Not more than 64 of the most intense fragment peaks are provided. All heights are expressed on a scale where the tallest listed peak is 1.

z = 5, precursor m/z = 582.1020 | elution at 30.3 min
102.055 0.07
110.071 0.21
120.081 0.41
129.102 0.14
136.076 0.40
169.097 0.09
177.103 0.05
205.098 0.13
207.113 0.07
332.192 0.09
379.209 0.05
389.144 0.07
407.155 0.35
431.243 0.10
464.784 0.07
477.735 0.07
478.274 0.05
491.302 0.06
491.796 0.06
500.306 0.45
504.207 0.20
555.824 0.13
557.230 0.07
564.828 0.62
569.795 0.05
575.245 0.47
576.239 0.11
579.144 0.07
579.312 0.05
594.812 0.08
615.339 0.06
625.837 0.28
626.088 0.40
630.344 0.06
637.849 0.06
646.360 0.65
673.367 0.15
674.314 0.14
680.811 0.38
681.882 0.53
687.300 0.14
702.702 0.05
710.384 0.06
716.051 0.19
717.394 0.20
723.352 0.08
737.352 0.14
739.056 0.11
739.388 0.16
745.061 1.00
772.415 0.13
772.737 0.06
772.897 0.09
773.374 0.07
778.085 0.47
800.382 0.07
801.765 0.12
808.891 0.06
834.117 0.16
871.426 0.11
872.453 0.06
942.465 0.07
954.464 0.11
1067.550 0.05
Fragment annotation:
| m/z | ion |
|---|---|
| 102.055 | imm E |
| 120.081 | imm F |
| 129.102 | y1-H2O |
| 136.076 | imm Y |
| 169.097 | internal PA |
| 177.103 | a2 |
| 205.098 | b2 |
| 332.192 | y3 |
| 389.144 | b4-H2O |
| 407.155 | b4 |
| 431.243 | y12³⁺ |
| 464.784 | y9²⁺ |
| 491.796 | y10-NH3²⁺ |
| 500.306 | y10²⁺ |
| 504.207 | b5 |
| 555.824 | y11-H2O²⁺ |
| 557.230 | b6-H2O |
| 564.828 | y11²⁺ |
| 575.245 | b6 |
| 630.344 | y18³⁺ |
| 637.849 | y12-NH3²⁺ |
| 646.360 | y12²⁺ |
| 673.367 | y19³⁺ |
| 674.314 | b7 |
| 680.811 | b13²⁺ |
| 681.882 | y13²⁺ |
| 716.051 | y20³⁺ |
| 717.394 | y14²⁺ |
| 737.352 | b14²⁺ |
| 745.061 | y21³⁺ |
| 778.085 | y22³⁺ |
| 801.765 | y23³⁺ |
| 834.117 | y24³⁺ |
| 872.453 | y25³⁺ |
Likeliest peptide: FGSDPAVSQERADIAAYEAAVRAAKGQK
Certainty: 99%
Alternative assignments: -
Mods: none
Bonds covered: 17 of 27
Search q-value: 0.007
Taxon: Akkermansia muciniphila

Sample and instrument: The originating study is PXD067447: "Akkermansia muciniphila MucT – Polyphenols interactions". The biological source of the sample is Akkermansia muciniphila ATCC BAA-835. Sample details: strain: MucT (ATCC BAA-835); material: cells; medium: basal medium; treatment: vehicle control; time: 21 h. For digestion, trypsin was used. Instrument used: Orbitrap Exploris 480. Fragmentation used: HCD.